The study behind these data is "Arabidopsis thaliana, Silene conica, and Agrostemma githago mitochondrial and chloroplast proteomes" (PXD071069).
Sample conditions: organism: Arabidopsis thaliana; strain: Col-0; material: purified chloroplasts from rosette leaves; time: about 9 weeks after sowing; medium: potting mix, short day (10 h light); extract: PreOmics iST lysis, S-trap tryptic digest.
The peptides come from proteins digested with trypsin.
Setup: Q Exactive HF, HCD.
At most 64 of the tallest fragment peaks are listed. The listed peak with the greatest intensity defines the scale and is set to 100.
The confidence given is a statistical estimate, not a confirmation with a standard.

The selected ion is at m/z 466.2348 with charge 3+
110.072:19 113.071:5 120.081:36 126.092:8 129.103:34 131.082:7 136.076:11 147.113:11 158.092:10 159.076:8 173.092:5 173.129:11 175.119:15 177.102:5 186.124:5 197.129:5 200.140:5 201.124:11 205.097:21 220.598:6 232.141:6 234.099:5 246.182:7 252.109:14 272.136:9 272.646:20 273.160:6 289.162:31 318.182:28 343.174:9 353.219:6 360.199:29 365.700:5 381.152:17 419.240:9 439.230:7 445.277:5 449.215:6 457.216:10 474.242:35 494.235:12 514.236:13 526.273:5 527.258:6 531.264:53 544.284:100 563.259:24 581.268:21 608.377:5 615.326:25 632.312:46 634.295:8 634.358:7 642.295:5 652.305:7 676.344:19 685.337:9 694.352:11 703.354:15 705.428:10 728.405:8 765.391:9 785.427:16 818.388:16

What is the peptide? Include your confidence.
GGHELSLATGNAGGR
Match probability: 99%

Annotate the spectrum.
531.264 (y6), 632.312 (y7), 474.242 (y5), 289.162 (y3), 360.199 (y4), 563.259 (b6-H2O), 581.268 (b6), 110.072 (imm. H), 676.344 (b7-H2O), 381.152 (b4), 175.119 (y1), 703.354 (y8), 252.109 (b3), 514.236 (y6-NH3), 494.235 (b5), 173.129 (internal LS-CO), 694.352 (b7), 201.124 (internal LS), 457.216 (y5-NH3), 158.092 (y1-NH3), 272.136 (y3-NH3), 685.337 (y8-H2O), 765.391 (b8), 343.174 (y4-NH3), 159.076 (internal TG), 131.082 (internal TG-CO), 232.141 (y2), 234.099 (b3-H2O), 173.092 (internal AT)
Probable co-eluting peptide: FGLAPSANR [z=2] - 205.097 (b2), 318.182 (b3), 544.284 (y5), 615.326 (y6), 728.405 (y7), 785.427 (y8)